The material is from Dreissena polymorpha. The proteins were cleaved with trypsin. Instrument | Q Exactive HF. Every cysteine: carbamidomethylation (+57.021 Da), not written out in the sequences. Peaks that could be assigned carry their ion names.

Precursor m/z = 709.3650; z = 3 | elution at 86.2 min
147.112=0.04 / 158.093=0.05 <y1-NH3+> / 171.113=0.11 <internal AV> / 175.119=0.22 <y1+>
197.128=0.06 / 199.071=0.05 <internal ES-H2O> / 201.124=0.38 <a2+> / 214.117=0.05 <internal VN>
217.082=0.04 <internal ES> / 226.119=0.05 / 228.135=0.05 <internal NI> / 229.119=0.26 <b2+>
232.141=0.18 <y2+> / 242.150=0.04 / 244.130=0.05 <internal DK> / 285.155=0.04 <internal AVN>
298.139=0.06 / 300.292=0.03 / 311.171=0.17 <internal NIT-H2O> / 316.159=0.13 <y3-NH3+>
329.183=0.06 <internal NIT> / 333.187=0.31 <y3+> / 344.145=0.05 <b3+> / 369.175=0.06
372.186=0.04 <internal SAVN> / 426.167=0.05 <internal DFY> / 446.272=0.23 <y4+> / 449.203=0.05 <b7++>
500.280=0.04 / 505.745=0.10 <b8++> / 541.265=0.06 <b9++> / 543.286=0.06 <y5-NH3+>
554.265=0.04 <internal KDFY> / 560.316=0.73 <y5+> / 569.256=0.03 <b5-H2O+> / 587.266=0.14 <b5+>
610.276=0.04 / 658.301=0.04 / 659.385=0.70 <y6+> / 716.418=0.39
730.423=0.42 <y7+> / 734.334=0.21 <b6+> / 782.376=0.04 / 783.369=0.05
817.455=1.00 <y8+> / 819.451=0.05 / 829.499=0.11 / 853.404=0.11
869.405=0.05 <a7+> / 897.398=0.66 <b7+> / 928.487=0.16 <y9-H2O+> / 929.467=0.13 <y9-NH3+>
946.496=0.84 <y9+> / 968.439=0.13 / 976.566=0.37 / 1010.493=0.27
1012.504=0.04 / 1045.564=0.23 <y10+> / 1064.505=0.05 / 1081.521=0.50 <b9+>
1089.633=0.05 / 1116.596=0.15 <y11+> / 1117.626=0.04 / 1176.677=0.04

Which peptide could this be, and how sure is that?
DLDKDFYLAVESAVNITGR
Assignment confidence: 0.99
Other possibilities: none close